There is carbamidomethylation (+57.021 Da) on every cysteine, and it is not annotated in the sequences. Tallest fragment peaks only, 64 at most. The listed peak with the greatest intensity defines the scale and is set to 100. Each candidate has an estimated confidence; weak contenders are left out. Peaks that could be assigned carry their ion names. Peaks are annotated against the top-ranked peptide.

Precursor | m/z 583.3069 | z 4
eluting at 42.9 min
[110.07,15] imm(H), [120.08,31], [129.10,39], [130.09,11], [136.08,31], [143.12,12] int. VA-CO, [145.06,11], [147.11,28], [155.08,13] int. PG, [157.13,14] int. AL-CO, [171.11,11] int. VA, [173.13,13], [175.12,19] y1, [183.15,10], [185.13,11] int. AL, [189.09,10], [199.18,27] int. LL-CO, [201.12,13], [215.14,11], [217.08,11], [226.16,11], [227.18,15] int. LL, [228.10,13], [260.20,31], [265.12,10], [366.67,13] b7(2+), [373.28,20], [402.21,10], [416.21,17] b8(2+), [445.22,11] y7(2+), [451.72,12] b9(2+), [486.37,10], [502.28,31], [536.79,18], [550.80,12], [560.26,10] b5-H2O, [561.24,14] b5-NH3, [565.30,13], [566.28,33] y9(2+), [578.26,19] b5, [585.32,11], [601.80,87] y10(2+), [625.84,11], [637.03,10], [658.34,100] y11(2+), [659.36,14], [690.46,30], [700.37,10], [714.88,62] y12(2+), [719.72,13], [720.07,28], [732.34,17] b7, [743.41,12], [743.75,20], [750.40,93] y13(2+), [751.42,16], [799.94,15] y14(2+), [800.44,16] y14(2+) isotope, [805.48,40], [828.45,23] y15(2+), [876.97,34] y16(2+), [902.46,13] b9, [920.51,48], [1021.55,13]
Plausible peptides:
  QHSPQPGVALLALEEERGGWR, 99%
Elemental formula: C102H160N32O31
Mass error: +2.5 ppm
Measured neutral mass: 2329.198 Da
Order taken from the database: Q1-Q5, L13-E14, E15-W20

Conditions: The sample: run type: standard. Spectra were acquired by HCD fragmentation. No biological sample was used; the peptides were synthesised.